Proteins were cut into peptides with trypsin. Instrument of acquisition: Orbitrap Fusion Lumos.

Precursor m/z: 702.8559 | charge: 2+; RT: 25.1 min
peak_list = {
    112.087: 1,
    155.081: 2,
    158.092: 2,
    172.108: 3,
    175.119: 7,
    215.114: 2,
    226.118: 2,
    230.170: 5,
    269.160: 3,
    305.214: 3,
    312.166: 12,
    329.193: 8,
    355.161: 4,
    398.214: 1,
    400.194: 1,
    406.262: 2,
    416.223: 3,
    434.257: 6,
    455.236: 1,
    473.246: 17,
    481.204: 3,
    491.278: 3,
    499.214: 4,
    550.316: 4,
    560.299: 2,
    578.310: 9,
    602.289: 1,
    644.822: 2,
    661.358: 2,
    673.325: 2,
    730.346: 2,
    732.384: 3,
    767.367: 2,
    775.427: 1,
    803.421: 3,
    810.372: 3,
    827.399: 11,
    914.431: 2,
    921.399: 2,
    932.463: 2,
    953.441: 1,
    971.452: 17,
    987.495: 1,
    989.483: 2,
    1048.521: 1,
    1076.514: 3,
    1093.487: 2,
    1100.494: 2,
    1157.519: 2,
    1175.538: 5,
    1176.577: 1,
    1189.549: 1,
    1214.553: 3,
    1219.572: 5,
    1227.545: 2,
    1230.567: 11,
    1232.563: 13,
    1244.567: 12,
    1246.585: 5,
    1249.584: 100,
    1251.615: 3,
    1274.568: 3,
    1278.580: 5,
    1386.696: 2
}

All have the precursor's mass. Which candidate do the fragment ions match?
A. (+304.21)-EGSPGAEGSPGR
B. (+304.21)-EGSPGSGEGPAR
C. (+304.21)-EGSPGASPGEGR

Best fit: A
b and y ions matched: 18 for A, 10 for B and 13 for C.

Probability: 99%
Assignments:
175.12,y1
329.19,y3
416.22,y4
473.25,y5
602.29,y6
673.33,y7
730.35,y8
827.40,y9
914.43,y10
971.45,y11
434.26,b1
491.28,b2
578.31,b3
732.38,b5
803.42,b6
932.46,b7
989.48,b8
1076.51,b9
158.09,y1-17
215.11,y2-17
312.17,y3-17
398.21,y4-18
455.24,y5-18
810.37,y9-17
953.44,y11-18
560.30,b3-18
406.26,a1
550.32,a3
775.43,a6
1048.52,a9
226.12,internal PGA
355.16,internal PGAE
499.21,internal PGAEGS
112.09,Imm-R-17
305.21,whole tag